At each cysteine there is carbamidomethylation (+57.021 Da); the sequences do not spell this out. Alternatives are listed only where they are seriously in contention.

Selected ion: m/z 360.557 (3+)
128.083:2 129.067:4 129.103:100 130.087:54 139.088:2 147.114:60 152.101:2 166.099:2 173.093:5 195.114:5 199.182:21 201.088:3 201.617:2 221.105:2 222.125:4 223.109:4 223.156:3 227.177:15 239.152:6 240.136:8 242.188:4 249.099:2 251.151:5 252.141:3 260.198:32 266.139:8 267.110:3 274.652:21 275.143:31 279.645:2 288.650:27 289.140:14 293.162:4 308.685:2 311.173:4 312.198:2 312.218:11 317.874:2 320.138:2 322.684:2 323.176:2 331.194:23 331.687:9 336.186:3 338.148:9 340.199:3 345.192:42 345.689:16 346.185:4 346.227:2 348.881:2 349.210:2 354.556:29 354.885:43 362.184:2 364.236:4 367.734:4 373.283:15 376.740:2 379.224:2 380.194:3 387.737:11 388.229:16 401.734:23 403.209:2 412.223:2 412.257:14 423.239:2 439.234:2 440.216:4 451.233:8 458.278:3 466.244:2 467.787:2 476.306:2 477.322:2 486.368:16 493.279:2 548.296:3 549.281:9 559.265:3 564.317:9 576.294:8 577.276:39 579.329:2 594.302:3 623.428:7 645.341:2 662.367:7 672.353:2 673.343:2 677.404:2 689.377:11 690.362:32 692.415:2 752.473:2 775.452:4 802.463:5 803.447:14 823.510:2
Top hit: QKAEHLIIK 99%
Modifications: none
Chemical formula: C49H86N14O13
Matched intensity: 74%
Backbone bonds with an ion: 8 of 8
Protein match: Proteasome activator complex subunit 3 isoform X1 (LOC113498463, A0A7E5W0X8)
Residues: 23-31
Residues whose order the peaks leave open: none
Labelled peaks: 147.114 (y1+), 260.198 (y2+), 373.283 (y3+), 486.368 (y4+), 623.428 (y5+), 312.218 (y5++), 752.473 (y6+), 376.740 (y6++), 823.510 (y7+), 412.257 (y7++), 476.306 (y8++), 317.874 (y8+++), 594.302 (b5+), 129.103 (y1-H2O+), 130.087 (y1-NH3+), 242.188 (y2-H2O+), 367.734 (y6-H2O++), 239.152 (b2-H2O+), 240.136 (b2-NH3+), 311.173 (b3-NH3+), 439.234 (b4-H2O+), 440.216 (b4-NH3+), 576.294 (b5-H2O+), 577.276 (b5-NH3+), 288.650 (b5-H2O++), 289.140 (b5-NH3++), 689.377 (b6-H2O+), 690.362 (b6-NH3+), 345.192 (b6-H2O++), 802.463 (b7-H2O+), 803.447 (b7-NH3+), 401.734 (b7-H2O++), 458.278 (b8-H2O++), 354.556 (parent-H2O+++), 354.885 (parent-NH3+++), 173.093 (int AE-CO), 199.182 (int LI-CO), 201.088 (int AE), 223.156 (int HL-CO), 227.177 (int LI), 249.099 (int EH-H2O), 251.151 (int HL), 267.110 (int EH), 320.138 (int AEH-H2O), 338.148 (int AEH), 362.184 (int EHL-H2O), 364.236 (int HLI), 380.194 (int EHL), 451.233 (int AEHL), 466.244 (int KAEH), 477.322 (int HLII), 493.279 (int EHLI)

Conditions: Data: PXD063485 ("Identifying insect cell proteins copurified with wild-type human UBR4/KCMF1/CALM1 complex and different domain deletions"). Sample species: Trichoplusia ni. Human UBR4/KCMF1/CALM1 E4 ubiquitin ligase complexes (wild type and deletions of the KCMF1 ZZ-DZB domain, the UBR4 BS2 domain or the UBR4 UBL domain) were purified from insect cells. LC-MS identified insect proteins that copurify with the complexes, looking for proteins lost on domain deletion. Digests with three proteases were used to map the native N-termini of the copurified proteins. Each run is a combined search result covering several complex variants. Sample conditions: strain: High Five cells; material: purified recombinant human UBR4/KCMF1/CALM1 complex with copurified insect proteins; extract: HisTrap affinity and size-exclusion purification. Protease for the digest: trypsin. How were the spectra acquired? On Orbitrap Exploris 480, using HCD.